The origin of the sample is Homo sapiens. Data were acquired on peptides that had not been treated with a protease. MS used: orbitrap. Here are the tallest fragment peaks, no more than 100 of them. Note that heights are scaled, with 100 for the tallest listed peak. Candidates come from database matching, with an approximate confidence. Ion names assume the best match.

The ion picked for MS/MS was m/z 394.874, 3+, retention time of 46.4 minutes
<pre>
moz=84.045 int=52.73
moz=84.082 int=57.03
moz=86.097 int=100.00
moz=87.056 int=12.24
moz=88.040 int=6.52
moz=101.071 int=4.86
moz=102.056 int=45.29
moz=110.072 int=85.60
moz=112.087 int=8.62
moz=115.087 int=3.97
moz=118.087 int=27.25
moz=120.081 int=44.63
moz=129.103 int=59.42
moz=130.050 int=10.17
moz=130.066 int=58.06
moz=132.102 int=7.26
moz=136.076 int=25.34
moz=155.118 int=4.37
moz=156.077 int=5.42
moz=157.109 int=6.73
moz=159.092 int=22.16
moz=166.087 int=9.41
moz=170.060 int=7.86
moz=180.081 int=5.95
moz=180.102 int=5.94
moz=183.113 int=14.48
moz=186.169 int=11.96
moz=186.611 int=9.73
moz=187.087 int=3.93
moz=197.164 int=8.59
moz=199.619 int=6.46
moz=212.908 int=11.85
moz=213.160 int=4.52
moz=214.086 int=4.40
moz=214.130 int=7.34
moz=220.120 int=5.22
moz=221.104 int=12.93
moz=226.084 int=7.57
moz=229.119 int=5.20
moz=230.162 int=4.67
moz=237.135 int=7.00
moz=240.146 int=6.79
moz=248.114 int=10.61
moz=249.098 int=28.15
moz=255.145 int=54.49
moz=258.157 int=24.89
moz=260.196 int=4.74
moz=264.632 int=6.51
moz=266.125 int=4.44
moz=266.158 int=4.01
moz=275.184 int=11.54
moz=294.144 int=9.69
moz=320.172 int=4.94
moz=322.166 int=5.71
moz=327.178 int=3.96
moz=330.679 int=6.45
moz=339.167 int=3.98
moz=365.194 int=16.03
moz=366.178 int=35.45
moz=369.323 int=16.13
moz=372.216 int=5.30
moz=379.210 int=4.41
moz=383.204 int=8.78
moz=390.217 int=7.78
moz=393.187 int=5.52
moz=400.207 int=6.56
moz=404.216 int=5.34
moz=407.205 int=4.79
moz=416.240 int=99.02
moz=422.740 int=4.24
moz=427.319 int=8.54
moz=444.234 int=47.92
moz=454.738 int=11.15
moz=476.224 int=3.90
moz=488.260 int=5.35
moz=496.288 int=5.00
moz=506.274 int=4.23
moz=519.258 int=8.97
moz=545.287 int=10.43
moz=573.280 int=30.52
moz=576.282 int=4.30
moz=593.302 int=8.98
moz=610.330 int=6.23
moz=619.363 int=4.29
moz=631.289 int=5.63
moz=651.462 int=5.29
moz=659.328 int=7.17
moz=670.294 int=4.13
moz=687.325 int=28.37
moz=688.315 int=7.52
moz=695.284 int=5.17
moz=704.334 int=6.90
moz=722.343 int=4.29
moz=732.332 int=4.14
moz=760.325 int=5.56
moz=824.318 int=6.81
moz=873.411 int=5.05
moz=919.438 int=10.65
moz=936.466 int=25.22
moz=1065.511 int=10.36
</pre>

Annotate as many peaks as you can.
y1 = 118.087 | y2 = 255.145 | y3 = 383.204 | y4 = 496.288 | y5 = 610.330 | b2 = 258.157 | b3 = 444.234 | b4 = 573.280 | b5 = 687.325 | b8 = 1065.511 | y2-H2O = 237.135 | y3-H2O = 365.194 | y3-NH3 = 366.178 | y5-NH3 = 593.302 | y6-NH3 = 722.343 | b2-H2O = 240.146 | b5-NH3 = 670.294 | a2 = 230.162 | a3 = 416.240 | a4 = 545.287 | a5 = 659.328 | internal-QH = 266.125 | internal-IQH = 379.210 | immonium E-H2O = 84.045 | immonium L/I = 86.097 | immonium N = 87.056 | immonium Q = 101.071 | immonium E = 102.056 | immonium H = 110.072 | immonium R-NH3 = 112.087 | immonium W = 159.092

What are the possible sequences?
RTWENIQHV
Confidence in the match: 99%

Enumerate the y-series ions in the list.
y1, y2, y3, y4 and y5.